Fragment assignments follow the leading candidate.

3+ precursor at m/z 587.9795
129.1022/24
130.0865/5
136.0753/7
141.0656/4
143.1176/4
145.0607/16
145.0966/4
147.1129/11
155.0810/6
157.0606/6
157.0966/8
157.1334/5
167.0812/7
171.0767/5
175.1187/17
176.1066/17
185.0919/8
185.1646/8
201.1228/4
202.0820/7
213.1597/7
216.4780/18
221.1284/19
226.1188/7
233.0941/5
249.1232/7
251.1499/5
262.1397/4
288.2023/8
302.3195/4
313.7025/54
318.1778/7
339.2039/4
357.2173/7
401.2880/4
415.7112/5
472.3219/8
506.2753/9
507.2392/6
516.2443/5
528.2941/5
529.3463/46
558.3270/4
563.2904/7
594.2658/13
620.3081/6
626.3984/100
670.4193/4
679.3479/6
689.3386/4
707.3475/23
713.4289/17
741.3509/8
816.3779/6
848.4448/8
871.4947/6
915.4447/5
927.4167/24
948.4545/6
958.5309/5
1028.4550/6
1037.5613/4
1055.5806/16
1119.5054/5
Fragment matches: 175.1187 (y1 +R), 288.2023 (y2 +L), 401.2880 (y3 +I), 472.3219 (y4 +A), 529.3463 (y5 +G), 626.3984 (y6 +P), 313.7025 (y6^2), 713.4289 (y7 +S), 357.2173 (y7^2), 871.4947 (y9 +GT), 958.5309 (y10 +S), 1055.5806 (y11 +P), 528.2941 (y11^2), 145.0607 (b2 +SG), 202.0820 (b3 +G), 594.2658 (b7), 707.3475 (b8 +L), 948.4545 (b11 +PSG), 1037.5613 (y11-18), 689.3386 (b8-18), 516.2443 (b12-18^2), 679.3479 (a8), 155.0810 (int GP), 157.0966 (int PS-28), 167.0812 (int PS-18), 185.0919 (int PS), 226.1188 (int PGA), 251.1499 (int HL), 339.2039 (int PGAI), 506.2753 (int PSAHL)
Top candidate: SGGPSAHLPSGTSPGAILR
How sure: 0.99
PTMs: none
Elemental formula: C75H124N24O25
Theoretical neutral mass: 1760.9169 Da
Precursor error: -0.2 ppm
Intensity explained: 62%
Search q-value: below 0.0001

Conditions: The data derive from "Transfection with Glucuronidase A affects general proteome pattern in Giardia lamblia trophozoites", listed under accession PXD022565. The sample was prepared from Giardia duodenalis assemblage B. Sample details: strain: WBC6; material: trophozoites; genotype: wild type (untransfected); medium: modified TYI-S-33. Protease: trypsin. Spectra from Q Exactive HF, fragmentation method HCD.